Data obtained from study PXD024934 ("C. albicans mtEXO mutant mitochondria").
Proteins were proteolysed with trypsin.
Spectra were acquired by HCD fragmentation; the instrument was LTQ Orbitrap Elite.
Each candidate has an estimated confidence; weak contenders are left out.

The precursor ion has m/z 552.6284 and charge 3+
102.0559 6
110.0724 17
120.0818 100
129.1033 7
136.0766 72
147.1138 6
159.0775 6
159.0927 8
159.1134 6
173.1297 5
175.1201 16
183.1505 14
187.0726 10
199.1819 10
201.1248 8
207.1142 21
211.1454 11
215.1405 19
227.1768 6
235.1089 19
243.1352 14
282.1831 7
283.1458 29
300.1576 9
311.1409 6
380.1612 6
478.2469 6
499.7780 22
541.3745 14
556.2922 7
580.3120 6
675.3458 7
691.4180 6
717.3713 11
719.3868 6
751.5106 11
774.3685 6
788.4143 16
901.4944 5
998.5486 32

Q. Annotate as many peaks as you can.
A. {"175.1201": "y1 +R", "580.3120": "y4 +IYE", "717.3713": "y5 +H", "788.4143": "y6 +A", "901.4944": "y7 +L", "998.5486": "y8 +P", "499.7780": "y8(2+)", "311.1409": "b2 +FY", "380.1612": "b3-H2O", "283.1458": "a2", "183.1505": "int. LP-CO", "207.1142": "int. SF-CO", "211.1454": "int. LP", "235.1089": "int. SF", "282.1831": "int. PLA", "102.0559": "immonium E", "110.0724": "immonium H", "120.0818": "immonium F", "136.0766": "immonium Y"}

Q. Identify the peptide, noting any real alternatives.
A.
1. FYSFLPLAHIYER, firm

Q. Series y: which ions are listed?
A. y1, y4, y5, y6, y7 and y8.